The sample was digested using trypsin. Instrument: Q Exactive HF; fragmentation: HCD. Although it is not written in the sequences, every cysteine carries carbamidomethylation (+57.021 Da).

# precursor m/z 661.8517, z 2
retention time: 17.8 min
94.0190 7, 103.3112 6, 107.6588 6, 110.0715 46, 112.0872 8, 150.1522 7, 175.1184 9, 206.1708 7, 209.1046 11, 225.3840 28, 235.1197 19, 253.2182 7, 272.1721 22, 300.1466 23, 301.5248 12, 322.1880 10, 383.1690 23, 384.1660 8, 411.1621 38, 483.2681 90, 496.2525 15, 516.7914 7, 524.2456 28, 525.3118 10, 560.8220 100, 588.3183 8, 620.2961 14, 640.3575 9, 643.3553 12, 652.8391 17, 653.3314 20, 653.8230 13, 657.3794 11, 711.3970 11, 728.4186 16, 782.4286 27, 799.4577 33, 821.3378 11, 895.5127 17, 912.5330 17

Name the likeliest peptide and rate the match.
SDAHLAATGARPR
Match probability: 99%
Next best: none in contention

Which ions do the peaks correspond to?
y11^2 560.8220, H immonium 110.0715, b4 411.1621, y8 799.4577, b5 524.2456, y8-NH3 782.4286, a4 383.1690, y2 272.1721, parent-NH3^2 653.3314, y9-NH3 895.5127, parent-H2O^2 652.8391, y9 912.5330, y7 728.4186, a5 496.2525, internal AH 209.1046, y6 657.3794, y7-NH3 711.3970, internal AHL 322.1880, y6-NH3 640.3575, y1 175.1184, R-NH3 immonium 112.0872, y10-NH3^2 516.7914

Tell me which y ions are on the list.
y1, y2, y6, y7, y8, y9 and y11.

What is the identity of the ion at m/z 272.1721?
The signal at m/z 272.1721 is annotated y2: the last 2 residues (PR), charge 1+.

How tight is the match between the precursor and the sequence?
Error in ppm: +2.8 (calculated m/z 661.8498).